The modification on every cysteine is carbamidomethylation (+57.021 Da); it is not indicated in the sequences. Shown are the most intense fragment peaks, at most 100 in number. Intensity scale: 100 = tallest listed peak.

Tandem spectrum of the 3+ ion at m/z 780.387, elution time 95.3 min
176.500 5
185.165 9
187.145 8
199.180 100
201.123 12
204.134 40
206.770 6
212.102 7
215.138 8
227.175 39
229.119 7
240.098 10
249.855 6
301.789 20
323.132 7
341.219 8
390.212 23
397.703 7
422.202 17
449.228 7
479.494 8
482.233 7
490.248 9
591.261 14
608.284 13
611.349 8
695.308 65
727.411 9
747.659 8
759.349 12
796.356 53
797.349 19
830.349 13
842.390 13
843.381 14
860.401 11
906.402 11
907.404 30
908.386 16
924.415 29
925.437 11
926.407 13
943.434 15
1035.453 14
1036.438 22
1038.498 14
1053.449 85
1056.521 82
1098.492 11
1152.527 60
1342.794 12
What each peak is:
| m/z | ion |
|---|---|
| 187.145 | int. TL-CO |
| 199.180 | a2 |
| 201.123 | int. VE-CO |
| 204.134 | y2 |
| 215.138 | int. TL |
| 227.175 | b2 |
| 229.119 | int. VE |
| 341.219 | b3 |
| 390.212 | y3 |
| 591.261 | y4-NH3 |
| 608.284 | y4 |
| 695.308 | y5 |
| 759.349 | b7 |
| 796.356 | y6 |
| 842.390 | b8-H2O |
| 843.381 | b8-NH3 |
| 860.401 | b8 |
| 906.402 | y7-H2O |
| 907.404 | y7-NH3 |
| 924.415 | y7 |
| 1035.453 | y8-H2O |
| 1036.438 | y8-NH3 |
| 1053.449 | y8 |
| 1056.521 | b10-H2O |
| 1152.527 | y9 |
First choice: LINDTSDTLTLVEQTSW[Dioxidation]WGK - tentative; else LINDTSDTLTLVEQTSWW[Dioxidation]GK - tentative
Measured neutral mass: 2338.139 Da

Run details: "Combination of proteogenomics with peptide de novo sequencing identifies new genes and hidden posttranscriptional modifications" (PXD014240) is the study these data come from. Taxonomy: Sordaria macrospora. Sample details: strain: R19027 (wild type); genotype: wild type; genome: PRJNA391581; material: mycelium; time: 7 days; medium: BMM liquid medium; method: trypsin digestion, pH 8. Protease for the digest: trypsin.